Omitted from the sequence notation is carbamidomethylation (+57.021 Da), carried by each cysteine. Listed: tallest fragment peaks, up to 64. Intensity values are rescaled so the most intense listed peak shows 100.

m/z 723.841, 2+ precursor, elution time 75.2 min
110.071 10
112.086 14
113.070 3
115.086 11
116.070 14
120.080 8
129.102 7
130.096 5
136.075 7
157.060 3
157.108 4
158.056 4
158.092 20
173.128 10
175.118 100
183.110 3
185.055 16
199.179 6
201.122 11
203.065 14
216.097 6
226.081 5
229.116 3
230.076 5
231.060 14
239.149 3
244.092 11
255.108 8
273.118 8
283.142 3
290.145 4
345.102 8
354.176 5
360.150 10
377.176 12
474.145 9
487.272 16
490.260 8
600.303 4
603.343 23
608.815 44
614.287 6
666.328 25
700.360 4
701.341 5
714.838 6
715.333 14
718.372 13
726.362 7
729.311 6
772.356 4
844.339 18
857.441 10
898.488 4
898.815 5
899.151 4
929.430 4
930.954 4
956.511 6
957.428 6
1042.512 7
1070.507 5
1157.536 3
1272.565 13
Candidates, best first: {"DDNEVRDLISDR": "secure"}
Calculated monoisotopic mass: 1445.6746 Da | Cleavages seen: 10 of 11 | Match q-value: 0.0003 | Taxon: Homo sapiens | Neutral mass: 1445.667 Da | Peptide ends: one end was not made by the enzyme | Residues the ladder does not order: V5-R6
Fragment annotation: 112.086 [immonium R-NH3] | 157.108 [y1-H2O] | 158.092 [y1-NH3] | 173.128 [internal-IS-CO] | 175.118 [y1] | 201.122 [internal-IS] | 203.065 [a2] | 216.097 [internal-NE-CO] | 226.081 [internal-NE-H2O] | 229.116 [internal-EV] | 230.076 [internal-DN] | 231.060 [b2] | 244.092 [internal-NE] | 273.118 [y2-NH3] | 290.145 [y2] | 345.102 [b3] | 360.150 [y3-NH3] | 377.176 [y3] | 474.145 [b4] | 487.272 [y8^2] | 490.260 [y4] | 600.303 [y10-NH3^2] | 603.343 [y5] | 608.815 [y10^2] | 666.328 [y11^2] | 700.360 [y6-H2O] | 701.341 [y6-NH3] | 714.838 [precursor-H2O^2] | 715.333 [precursor-NH3^2] | 718.372 [y6] | 729.311 [b6] | 844.339 [b7] | 857.441 [y7-NH3] | 929.430 [a8] | 956.511 [y8-NH3] | 957.428 [b8] | 1042.512 [a9] | 1070.507 [b9] | 1157.536 [b10] | 1272.565 [b11]

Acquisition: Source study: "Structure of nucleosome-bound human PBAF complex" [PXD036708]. In terms of species, the sample is from Homo sapiens. Sample details: strain: Expi293F; material: purified recombinant PBAF complex bound to acetylated nucleosome; treatment: DSS cross-linking with ADP-BeF3. Protein cleavage by trypsin. MS/MS on Q Exactive, fragmentation by HCD.